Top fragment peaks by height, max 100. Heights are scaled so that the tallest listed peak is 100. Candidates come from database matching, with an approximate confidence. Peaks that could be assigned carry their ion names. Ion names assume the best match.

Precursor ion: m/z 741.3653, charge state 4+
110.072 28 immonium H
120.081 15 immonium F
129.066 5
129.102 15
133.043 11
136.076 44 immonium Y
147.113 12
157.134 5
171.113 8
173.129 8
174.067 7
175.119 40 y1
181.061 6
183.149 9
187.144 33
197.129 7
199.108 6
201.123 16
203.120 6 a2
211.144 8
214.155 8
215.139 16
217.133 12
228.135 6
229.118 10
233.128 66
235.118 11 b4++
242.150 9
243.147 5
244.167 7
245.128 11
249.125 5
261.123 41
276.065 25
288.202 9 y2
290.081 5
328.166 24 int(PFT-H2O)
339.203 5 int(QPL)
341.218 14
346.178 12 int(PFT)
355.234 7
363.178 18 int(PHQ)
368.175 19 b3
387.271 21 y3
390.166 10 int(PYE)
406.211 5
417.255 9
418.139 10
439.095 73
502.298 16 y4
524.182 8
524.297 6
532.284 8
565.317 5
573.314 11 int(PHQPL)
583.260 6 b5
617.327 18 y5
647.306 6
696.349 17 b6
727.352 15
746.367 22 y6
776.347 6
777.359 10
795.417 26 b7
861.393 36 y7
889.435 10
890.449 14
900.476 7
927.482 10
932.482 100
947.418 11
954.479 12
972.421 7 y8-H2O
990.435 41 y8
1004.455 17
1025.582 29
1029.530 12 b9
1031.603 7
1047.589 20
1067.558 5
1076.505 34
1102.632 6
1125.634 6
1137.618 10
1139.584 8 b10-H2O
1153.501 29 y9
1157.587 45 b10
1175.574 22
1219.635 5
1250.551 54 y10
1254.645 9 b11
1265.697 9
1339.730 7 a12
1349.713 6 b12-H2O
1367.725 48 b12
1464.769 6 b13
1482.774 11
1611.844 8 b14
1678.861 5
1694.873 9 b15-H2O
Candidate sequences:
1. MVHTNIVPHQPLPFTPYEDEDDVLR - 0.99
Mods: none; Molecular formula: C133H200N34O41S; Calculated monoisotopic mass: 2961.4331 Da; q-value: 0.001; Order not shown by the fragments: M1-H3, P8-H9

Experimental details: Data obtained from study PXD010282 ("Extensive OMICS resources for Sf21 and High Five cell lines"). The study covers Spodoptera frugiperda and Trichoplusia ni. The sample: strain: Sf21; material: cells; extract: tryptic peptides, high pH reversed-phase prefractionated; method: MaxQuant Andromeda peak list, HCD FTMS. Digestion enzyme: trypsin. Fragment m/z values are singly charged equivalents where a charge could be assigned, and as recorded otherwise.